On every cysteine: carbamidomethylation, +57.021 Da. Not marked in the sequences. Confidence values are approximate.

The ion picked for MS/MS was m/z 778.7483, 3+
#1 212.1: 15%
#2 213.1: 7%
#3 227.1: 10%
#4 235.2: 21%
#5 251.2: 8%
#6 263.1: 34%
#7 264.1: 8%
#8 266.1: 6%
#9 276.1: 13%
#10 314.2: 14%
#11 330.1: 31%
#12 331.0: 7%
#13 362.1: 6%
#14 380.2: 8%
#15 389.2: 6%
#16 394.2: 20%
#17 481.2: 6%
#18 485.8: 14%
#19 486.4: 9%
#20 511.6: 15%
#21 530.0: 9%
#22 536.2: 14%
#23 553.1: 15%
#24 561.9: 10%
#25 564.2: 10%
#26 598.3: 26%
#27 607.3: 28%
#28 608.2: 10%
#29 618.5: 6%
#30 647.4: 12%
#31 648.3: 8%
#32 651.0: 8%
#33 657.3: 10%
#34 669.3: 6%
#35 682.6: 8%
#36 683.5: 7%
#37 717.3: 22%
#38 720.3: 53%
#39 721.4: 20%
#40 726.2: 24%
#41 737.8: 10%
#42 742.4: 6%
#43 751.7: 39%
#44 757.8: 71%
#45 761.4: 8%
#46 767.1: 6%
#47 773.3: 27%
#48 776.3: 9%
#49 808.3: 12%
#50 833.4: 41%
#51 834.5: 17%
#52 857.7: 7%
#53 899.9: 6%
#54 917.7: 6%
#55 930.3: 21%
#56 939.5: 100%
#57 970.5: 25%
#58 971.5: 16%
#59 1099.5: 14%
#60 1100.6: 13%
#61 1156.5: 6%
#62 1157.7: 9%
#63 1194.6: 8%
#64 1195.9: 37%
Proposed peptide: (pyro)-QAM(ox)KPDTIHTLEHLLAFTIR
Confidence: secure
Formula: C105H168N28O30S
Precursor error: +1.2 ppm
Share of listed intensity explained: 39%
Cleavages seen: 11 of 19
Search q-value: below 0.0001
Protein: S-ribosylhomocysteine lyase (luxS, O34667)
Protein positions: 46-65
Species: Bacillus subtilis
Precursor neutral mass: 2333.223 Da
Order not shown by the fragments: Q1-M3, K4-I8, T18-R20
Matched peaks:
mz,ion
389.2,y3
536.2,y4
607.3,y5
720.3,y6
833.4,y7
970.5,y8
485.8,y8 2+
1099.5,y9
657.3,y11 2+
726.2,y12 2+
669.3,y17 3+
330.1,b3
561.9,b10 2+
618.5,b11 2+
751.7,b13 2+
808.3,b14 2+
899.9,b16 2+
1194.6,y10-H2O
742.4,b13-H2O 2+
608.2,y5 M+1
721.4,y6 M+1
834.5,y7 M+1
971.5,y8 M+1

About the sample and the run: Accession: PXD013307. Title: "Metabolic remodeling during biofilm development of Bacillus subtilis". Organism: Bacillus subtilis subsp. subtilis NCIB 3610 = ATCC 6051 = DSM 10. Recorded for this sample: strain: NCIB 3610; material: pellicle biofilm cells; time: 32 h. Peptides were produced with trypsin as the protease. Fragmentation = HCD. Expect fragment mass errors of up to 0.5 m/z.